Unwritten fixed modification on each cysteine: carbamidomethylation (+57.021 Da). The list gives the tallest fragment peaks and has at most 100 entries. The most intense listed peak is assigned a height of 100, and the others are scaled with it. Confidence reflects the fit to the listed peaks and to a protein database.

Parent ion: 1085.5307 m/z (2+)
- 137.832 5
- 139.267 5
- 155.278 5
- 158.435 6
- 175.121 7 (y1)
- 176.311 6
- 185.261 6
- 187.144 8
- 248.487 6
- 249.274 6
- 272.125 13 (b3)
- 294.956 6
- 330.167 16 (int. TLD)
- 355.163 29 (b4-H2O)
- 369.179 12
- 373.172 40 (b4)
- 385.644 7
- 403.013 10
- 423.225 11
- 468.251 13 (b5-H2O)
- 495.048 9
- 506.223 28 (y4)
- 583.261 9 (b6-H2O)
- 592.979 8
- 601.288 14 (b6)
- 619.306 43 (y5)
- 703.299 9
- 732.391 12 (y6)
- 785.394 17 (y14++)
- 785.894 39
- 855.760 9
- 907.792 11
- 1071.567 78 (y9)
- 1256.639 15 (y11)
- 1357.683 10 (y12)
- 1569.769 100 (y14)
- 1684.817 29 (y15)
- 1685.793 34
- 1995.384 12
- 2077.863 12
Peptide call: GDVTLDPDTANPELILSEDR
Probability: 99%
Modifications: none | Formula: C91H148N24O37 | Monoisotopic mass: 2169.0437 Da | Mass error: +1.4 ppm | Matched intensity: 66% | Cleavages seen: 11 of 19 | Taxon: Homo sapiens | Measured neutral mass: 2169.047 Da | Order not shown by the fragments: G1-V3, P7-D8, A10-N11, P12-L14, S17-D19

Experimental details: The sample was prepared from Homo sapiens. Enzymatic digestion was performed using trypsin. Acquired with HCD fragmentation.